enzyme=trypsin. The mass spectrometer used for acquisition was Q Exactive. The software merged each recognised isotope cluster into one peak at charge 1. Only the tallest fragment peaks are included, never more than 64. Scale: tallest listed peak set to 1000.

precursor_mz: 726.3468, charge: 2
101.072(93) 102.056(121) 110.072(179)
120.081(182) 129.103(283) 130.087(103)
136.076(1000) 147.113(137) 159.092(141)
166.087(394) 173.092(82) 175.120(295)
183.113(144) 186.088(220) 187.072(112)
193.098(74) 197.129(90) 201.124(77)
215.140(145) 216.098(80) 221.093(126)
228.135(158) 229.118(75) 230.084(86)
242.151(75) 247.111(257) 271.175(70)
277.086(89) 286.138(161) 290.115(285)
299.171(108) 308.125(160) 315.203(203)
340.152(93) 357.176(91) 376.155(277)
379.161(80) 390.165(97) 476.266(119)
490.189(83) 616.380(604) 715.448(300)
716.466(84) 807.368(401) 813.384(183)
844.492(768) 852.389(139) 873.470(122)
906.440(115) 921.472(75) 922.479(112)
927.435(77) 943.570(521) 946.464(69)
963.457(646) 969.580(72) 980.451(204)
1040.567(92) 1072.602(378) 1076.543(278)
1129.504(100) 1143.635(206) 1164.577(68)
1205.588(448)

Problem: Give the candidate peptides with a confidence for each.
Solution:
1. VM(+15.99)ELGVSEDMLGR [99%]

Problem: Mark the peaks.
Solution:
963.457  y9+
1205.588  y11+
807.368  y7+
175.120  y1+
1076.543  y10+
376.155  b3+
247.111  b2+
183.113  b2-CH4SO+
102.056  imm(E)
476.266  y4+
906.440  y8+

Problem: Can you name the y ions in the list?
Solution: y1, y4, y7, y8, y9, y10 and y11.

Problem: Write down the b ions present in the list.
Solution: b2 and b3.

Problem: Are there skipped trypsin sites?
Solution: Zero.